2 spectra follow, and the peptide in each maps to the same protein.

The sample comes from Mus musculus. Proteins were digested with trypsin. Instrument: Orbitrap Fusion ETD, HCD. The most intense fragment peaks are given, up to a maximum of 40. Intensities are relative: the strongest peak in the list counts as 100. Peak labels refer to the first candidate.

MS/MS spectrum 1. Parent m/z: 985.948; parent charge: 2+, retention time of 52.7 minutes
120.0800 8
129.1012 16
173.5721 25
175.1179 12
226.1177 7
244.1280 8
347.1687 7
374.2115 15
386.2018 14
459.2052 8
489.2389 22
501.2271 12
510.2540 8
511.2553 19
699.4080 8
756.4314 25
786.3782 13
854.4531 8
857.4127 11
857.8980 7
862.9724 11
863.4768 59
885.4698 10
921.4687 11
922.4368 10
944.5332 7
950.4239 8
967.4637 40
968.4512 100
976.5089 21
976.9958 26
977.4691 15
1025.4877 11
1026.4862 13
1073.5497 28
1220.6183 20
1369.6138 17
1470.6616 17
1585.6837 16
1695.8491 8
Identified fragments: 120.0800 [immonium F], 175.1179 [y1+], 386.2018 [b4+], 501.2271 [b5+], 699.4080 [y6+], 756.4314 [y7+], 885.4698 [y8+], 950.4239 [y17++], 1073.5497 [y10+], 1220.6183 [y11+], 1369.6138 [y12+], 1470.6616 [y13+], 1585.6837 [y14+]
Sequence: AADKDTC[Methylthio]FSTEGPNLVTR 99%

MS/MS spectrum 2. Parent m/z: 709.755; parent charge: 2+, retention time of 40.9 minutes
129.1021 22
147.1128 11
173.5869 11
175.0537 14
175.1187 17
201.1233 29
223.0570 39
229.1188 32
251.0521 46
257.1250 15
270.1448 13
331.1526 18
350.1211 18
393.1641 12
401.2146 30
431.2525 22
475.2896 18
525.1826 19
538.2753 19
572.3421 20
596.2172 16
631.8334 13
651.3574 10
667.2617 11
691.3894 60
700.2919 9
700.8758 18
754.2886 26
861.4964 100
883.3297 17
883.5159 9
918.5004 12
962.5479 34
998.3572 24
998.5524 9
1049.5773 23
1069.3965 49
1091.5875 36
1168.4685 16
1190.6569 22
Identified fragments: 129.1021 [y1-H2O+], 147.1128 [y1+], 223.0570 [a2+], 251.0521 [b2+], 257.1250 [internal AAN], 350.1211 [b3+], 525.1826 [y4+], 596.2172 [y5+], 667.2617 [y6+], 754.2886 [y7+], 883.3297 [y8+], 998.3572 [y9+], 1069.3965 [y10+], 1168.4685 [y11+]
Sequence: TC[Methylthio]VADESAANC[Methylthio]DK 99%

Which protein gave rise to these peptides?
Albumin (Alb, P07724).

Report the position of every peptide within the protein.
TCVADESAANCDK (76-88), AADKDTCFSTEGPNLVTR (585-602).

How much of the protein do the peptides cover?
5% coverage, from 31 of 608 residues.